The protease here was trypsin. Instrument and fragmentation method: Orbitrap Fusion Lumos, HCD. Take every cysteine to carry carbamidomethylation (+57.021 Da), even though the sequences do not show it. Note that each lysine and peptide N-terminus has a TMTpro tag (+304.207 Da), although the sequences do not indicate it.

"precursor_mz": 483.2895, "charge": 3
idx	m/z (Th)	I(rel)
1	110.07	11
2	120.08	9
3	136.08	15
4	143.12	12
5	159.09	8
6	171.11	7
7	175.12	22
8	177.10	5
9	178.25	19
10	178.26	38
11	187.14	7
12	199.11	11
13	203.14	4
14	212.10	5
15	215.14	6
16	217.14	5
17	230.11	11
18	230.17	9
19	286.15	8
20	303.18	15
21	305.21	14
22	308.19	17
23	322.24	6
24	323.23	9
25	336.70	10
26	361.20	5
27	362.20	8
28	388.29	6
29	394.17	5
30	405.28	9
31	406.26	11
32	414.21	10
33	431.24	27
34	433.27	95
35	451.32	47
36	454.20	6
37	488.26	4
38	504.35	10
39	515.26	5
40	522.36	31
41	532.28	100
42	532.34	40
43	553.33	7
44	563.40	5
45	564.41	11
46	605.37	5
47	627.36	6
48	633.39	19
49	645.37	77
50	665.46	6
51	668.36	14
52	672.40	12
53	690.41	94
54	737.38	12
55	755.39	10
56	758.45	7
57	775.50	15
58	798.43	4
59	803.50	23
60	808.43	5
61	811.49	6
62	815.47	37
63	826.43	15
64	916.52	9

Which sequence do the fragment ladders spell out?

The precursor's neutral mass is 1446.847 Da, given m/z 483.2895 and charge 3+.

y ions in order from the C-terminus, measured from water plus a proton (19.018):
y1 175.12: +156.10 = R
y ion 303.18: +128.06 = perhaps Q, or A + G (order unknown)
y ion 431.24: +128.06 = Q
y ion 532.28: +101.04 = T
y ion 645.37: +113.09 = L/I
y ion 758.45: +113.08 = L/I
y ion 815.47: +57.02 = G
y ion 916.52: +101.05 = T
How far from the last y ion to MH+? 531.33 = perhaps A + R, or L/I + N, or Q + V, after taking off the terminal +304.21 (order unknown)

b fragments, read from the N-terminus, starting with one proton (1.007):
b1 433.27: +432.26 = Q with the terminal +304.21
b2 532.34: +99.07 = V
b3 633.39: +101.05 = T
b4 690.41: +57.02 = G
b5 803.50: +113.09 = L/I

What the steps support is QVTGLLTQ<128.06>R; they leave the rest open. Any L could be I.

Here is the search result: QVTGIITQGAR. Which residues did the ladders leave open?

GA accounts for the 128.06 gap (calc. 128.059).
Calculated mass 1446.848 Da; observed 1446.847 Da.

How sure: very high
Fragment ions:
- 143.12: GI-CO internal
- 171.11: GI internal
- 175.12: y1+
- 187.14: IT-CO internal
- 212.10: TQ-H2O internal
- 215.14: IT internal
- 230.11: TQ internal
- 286.15: y3-NH3+
- 303.18: y3+
- 305.21: cleaved tag
- 405.28: a1+
- 414.21: y4-NH3+
- 431.24: y4+
- 433.27: b1+
- 504.35: a2+
- 515.26: y5-NH3+
- 532.28: y5+
- 532.34: b2+
- 627.36: y6-H2O+
- 633.39: b3+
- 645.37: y6+
- 672.40: b4-H2O+
- 690.41: b4+
- 758.45: y7+
- 775.50: a5+
- 803.50: b5+
- 815.47: y8+
- 916.52: y9+